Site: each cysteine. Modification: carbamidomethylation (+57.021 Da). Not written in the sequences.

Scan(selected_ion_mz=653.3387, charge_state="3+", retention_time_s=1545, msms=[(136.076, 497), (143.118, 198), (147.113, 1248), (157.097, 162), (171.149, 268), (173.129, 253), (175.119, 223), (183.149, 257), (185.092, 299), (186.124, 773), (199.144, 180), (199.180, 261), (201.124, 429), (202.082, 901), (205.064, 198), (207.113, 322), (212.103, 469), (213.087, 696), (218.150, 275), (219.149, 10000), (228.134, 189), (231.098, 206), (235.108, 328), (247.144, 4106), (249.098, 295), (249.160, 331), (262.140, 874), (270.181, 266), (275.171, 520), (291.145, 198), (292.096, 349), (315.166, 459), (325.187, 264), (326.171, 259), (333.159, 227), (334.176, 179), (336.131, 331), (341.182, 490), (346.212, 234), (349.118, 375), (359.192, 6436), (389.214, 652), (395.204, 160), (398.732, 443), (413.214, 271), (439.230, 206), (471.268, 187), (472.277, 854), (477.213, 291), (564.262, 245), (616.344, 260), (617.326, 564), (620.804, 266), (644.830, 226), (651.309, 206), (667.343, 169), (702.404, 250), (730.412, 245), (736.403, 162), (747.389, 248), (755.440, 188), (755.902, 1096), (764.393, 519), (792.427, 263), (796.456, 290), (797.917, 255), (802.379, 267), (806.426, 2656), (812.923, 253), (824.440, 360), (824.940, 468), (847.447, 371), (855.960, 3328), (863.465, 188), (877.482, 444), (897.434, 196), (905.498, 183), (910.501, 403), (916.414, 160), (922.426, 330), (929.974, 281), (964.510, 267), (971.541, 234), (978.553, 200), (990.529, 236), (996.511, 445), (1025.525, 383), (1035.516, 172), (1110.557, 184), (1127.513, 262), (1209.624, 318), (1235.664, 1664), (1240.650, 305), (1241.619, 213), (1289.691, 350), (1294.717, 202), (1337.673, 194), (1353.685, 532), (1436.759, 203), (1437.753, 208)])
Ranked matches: {"VFSGM(+15.99)GKPLDGGPNIIPDK": "90%"}
PTMs: oxidation on M5
Formula: C87H140N22O27S
Calculated mass: 1956.9979 Da
Mass error: -1.9 ppm
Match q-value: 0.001
Organism: Acetivibrio thermocellus
Observed mass: 1956.994 Da
Residues whose order the peaks leave open: G4-K7, P8-L9, P13-I15
Fragment assignments: y1 = 147.113, y2 = 262.140, y3 = 359.192, y4 = 472.277, y7 = 796.456, y7++ = 398.732, y9 = 910.501, y10 = 1025.525, y12 = 1235.664, y16++ = 812.923, y18++ = 929.974, b2 = 247.144, b3 = 334.176, y3-H2O = 341.182, a2 = 219.149, internal PD-CO = 185.092, internal GK = 186.124, internal GM(+15.99) = 205.064, internal FS-CO = 207.113, internal PN = 212.103, internal PD = 213.087, internal NI = 228.134, internal FS = 235.108, internal SGM(+15.99) = 292.096, internal PNI = 325.187, internal PLD = 326.171, internal M(+15.99)GK = 333.159, internal SGM(+15.99)G = 349.118

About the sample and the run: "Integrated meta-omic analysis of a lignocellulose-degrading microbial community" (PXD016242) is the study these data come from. The proteins underwent trypsin digestion. Instrument: Q Exactive (fragmentation by HCD).